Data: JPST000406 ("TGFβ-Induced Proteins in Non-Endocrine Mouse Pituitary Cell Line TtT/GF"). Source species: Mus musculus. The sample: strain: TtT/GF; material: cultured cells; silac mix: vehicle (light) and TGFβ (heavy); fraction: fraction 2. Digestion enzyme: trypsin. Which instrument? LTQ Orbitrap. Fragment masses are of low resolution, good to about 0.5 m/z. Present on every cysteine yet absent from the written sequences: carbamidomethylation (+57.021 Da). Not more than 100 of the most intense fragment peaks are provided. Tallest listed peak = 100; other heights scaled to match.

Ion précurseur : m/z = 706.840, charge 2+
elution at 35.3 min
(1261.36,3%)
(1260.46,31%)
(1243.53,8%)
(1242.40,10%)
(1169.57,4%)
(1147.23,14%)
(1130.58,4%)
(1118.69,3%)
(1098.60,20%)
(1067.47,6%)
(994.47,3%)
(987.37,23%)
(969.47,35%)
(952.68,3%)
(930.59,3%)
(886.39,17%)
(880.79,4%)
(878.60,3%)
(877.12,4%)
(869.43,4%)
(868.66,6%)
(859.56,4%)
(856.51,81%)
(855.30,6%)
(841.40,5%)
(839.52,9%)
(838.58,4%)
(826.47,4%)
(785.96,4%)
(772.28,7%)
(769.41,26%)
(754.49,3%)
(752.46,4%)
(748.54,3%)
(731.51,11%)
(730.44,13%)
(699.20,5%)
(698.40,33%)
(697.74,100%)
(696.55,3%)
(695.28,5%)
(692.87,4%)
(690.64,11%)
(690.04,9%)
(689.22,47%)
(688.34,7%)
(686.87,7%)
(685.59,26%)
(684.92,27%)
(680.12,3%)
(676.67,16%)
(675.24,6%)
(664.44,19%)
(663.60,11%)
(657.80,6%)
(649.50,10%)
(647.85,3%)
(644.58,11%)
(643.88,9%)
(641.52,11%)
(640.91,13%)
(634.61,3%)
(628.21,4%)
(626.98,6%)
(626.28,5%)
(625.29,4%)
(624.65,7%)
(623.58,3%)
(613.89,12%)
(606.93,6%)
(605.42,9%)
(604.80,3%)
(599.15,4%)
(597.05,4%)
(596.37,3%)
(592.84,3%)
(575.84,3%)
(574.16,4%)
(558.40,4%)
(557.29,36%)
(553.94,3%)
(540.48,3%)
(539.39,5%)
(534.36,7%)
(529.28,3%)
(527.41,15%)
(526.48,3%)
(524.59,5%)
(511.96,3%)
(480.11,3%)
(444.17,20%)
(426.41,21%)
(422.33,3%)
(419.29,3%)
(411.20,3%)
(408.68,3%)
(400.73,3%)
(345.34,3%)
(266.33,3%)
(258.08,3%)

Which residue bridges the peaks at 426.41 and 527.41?
Here the gap is 101.00, a match for threonine (T) with its residue mass of 101.05.

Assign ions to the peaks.
266.33 -> y2+ | 426.41 -> y3+ | 444.17 -> b4+ | 527.41 -> y4+ | 529.28 -> a5+ | 539.39 -> b5-H2O+ | 557.29 -> b5+ | 558.40 -> b5+ 13C | 613.89 -> y10++ | 626.28 -> b6-H2O+ | 641.52 -> y5+ | 649.50 -> y11++ | 697.74 -> precursor-H2O++ | 752.46 -> y6-NH3+ | 754.49 -> b7-H2O+ | 769.41 -> y6+ | 772.28 -> b7+ | 856.51 -> y7+ | 886.39 -> b8+ | 969.47 -> y8+ | 987.37 -> b9+ | 1098.60 -> y9+ | 1147.23 -> b10+ | 1242.40 -> b11-H2O+ | 1260.46 -> b11+ | 1261.36 -> b11+ 13C

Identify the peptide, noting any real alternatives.
DAQELSQNTCIK[+6.0201] (very high, 99%)

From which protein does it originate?
Nucleolar RNA helicase 2 (Ddx21, Q9JIK5), residues 522 to 533.

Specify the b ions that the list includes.
b4, b5, b7, b8, b9, b10 and b11.

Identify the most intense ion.
You are looking at precursor-H2O++ at m/z 697.74, which corresponds to the whole peptide after loss of water.

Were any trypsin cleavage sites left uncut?
Zero.